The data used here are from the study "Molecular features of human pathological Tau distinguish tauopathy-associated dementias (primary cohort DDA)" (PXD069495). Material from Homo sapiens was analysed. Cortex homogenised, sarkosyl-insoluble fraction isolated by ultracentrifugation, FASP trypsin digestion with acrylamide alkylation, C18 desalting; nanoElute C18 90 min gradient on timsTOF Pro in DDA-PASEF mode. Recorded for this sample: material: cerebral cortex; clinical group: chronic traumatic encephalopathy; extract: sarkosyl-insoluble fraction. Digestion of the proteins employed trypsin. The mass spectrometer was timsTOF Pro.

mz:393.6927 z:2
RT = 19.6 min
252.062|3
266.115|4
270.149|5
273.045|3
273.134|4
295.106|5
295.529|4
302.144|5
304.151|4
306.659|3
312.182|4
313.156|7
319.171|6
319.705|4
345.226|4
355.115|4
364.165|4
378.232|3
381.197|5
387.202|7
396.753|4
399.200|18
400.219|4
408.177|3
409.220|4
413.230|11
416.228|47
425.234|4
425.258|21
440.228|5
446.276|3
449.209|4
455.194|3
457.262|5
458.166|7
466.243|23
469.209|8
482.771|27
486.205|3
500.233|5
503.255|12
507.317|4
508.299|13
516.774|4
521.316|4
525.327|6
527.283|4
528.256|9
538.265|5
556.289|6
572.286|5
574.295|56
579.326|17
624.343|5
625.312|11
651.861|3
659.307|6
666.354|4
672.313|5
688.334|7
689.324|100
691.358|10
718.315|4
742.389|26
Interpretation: PDASPGSR [99%]
Modifications: none; Precursor mass error: +5.2 ppm; Protein: C2 calcium-dependent domain-containing protein 4C (C2CD4C, Q8TF44); Species: Homo sapiens; Specificity: one end was not made by the enzyme; Residues whose order the peaks leave open: G6-R8
Fragment annotation: 319.171 y3+, 416.228 y4+, 503.255 y5+, 574.295 y6+, 689.324 y7+, 302.144 y3-NH3+, 399.200 y4-NH3+, 556.289 y6-H2O+, 266.115 b3-H2O+